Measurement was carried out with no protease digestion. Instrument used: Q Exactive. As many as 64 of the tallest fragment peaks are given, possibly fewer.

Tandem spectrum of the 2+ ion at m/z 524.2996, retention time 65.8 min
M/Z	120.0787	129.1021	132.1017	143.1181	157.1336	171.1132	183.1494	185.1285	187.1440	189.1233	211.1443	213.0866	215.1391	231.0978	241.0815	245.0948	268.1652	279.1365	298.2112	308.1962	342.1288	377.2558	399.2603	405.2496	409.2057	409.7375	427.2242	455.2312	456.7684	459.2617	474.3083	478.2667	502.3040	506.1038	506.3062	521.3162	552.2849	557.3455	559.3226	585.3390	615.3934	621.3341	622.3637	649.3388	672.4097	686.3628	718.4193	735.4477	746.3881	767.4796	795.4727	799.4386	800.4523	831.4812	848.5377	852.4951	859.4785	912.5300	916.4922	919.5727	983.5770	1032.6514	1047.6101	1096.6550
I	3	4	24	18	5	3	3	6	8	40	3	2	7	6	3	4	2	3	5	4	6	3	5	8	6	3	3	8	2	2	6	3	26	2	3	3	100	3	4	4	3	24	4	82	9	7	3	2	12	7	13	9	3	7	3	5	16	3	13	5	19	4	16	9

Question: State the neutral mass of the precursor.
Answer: The neutral mass is 1046.585 Da, from (m/z − 1.00728) × 2.

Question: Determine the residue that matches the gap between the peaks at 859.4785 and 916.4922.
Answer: It works out to 57.0137, which fits glycine (G) (residue mass 57.0215).

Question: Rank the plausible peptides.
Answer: {"IPM(ox)PPPPLGL": 0.98}

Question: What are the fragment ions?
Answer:
mz,ion
132.1017,y1+
171.1132,y2-H2O+
183.1494,a2+
189.1233,y2+
211.1443,b2+
245.0948,internal PM(ox)
268.1652,internal PLG
308.1962,internal PPL
399.2603,y4+
405.2496,internal PPPL
455.2312,b4+
502.3040,internal PPPPL
552.2849,b5+
559.3226,internal PPPPLG
585.3390,b6-CH4SO+
649.3388,b6+
746.3881,b7+
795.4727,b8-CH4SO+
831.4812,a8+
852.4951,b9-CH4SO+
859.4785,b8+
916.4922,b9+

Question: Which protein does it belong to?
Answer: Splicing factor 3B subunit 2 (SF3B2, Q13435), residues 90 to 99.

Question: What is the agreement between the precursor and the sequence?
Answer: We calculate m/z 524.2990, so the error is +1.2 ppm.